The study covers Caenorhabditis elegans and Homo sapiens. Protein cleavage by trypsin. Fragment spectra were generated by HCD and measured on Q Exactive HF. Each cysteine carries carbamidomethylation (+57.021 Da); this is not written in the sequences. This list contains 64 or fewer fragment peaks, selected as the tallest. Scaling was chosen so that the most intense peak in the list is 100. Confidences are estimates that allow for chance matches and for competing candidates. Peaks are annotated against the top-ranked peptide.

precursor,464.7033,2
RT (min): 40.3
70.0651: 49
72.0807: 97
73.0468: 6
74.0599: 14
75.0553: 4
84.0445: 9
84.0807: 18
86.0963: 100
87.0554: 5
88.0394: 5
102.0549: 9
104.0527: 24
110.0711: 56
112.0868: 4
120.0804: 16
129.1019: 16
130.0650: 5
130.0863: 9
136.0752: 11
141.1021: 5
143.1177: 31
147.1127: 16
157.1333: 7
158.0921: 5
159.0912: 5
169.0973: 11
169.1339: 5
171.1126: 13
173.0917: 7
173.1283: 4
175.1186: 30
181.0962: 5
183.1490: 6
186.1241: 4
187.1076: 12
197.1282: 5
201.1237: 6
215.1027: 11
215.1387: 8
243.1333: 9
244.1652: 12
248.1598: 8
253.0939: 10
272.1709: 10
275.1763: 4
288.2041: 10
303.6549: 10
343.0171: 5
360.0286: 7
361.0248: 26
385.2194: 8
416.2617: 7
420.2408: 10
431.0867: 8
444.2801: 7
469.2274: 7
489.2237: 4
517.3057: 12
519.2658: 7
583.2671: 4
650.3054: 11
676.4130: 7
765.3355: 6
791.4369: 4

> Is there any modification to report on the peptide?
Yes, it carries oxidation on M6.

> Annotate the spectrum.
V immonium: 72.0807
y1: 175.1186
M immonium: 104.0527
F immonium: 120.0804
a2: 187.1076
y5-CH4SO: 650.3054
b2: 215.1027
y3: 469.2274
y4-CH4SO: 519.2658
y6-CH4SO: 765.3355
D immonium: 88.0394
y1-NH3: 158.0921
N immonium: 87.0554
y4: 583.2671
R-NH3 immonium: 112.0868

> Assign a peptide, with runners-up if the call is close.
VDMNFM(ox)R (prob. 95%)

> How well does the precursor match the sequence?
Computed m/z 464.7044, giving -2.4 ppm error.

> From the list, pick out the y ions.
y1, y3 and y4.

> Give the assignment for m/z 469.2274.
m/z: 469.2274 | Ion: y3 | Description: the last 3 residues (FMR), charge 1+

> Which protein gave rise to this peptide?
Sodium bicarbonate cotransporter 3 (SLC4A7, Q9Y6M7, Homo sapiens), residues 414 to 420.